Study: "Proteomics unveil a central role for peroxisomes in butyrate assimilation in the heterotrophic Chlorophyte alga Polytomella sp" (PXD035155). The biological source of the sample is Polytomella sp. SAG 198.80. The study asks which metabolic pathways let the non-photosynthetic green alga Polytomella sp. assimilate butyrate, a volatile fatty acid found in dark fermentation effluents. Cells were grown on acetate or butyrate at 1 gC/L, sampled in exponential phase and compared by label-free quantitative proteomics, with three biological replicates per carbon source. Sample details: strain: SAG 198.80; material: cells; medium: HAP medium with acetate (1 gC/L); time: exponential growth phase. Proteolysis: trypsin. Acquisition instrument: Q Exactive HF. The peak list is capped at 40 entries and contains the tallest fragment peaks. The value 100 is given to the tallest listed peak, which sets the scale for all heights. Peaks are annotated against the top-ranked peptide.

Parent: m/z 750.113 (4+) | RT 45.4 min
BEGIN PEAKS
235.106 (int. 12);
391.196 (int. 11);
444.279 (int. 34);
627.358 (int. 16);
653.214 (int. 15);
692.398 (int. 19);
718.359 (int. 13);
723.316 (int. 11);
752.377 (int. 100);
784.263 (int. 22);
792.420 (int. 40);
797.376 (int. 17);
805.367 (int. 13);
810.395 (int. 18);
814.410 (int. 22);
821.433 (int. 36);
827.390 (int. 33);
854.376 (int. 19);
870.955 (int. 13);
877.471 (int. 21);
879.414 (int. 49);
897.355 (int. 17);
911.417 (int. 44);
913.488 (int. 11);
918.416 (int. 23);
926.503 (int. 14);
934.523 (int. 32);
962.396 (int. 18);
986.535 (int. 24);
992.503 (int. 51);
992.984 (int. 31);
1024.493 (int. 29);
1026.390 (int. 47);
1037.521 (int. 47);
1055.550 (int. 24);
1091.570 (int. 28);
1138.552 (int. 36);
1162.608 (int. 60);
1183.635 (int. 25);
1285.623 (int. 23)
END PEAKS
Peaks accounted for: 444.279 y4, 653.214 b5, 692.398 y6, 784.263 b6, 792.420 y14^2, 821.433 y7, 854.376 b15^2, 877.471 y16^2, 897.355 b7, 918.416 b16^2, 934.523 y8, 962.396 b8-CH4SO, 986.535 y18^2, 1026.390 b8, 1162.608 y10
Peptide call: KDM(+15.99)M(+15.99)DMLEFAGLHGVKPMIETFPLSK
Reliability: 60%
Also possible: KDMM(+15.99)DM(+15.99)LEFAGLHGVKPMIETFPLSK (prob. 15%); KDM(+15.99)MDM(+15.99)LEFAGLHGVKPMIETFPLSK (prob. 15%)
From protein: Enoyl reductase (ER) domain-containing protein (PPAR00522_LOCUS15430, A0A7S0VAU5) | Observed mass: 2996.423 Da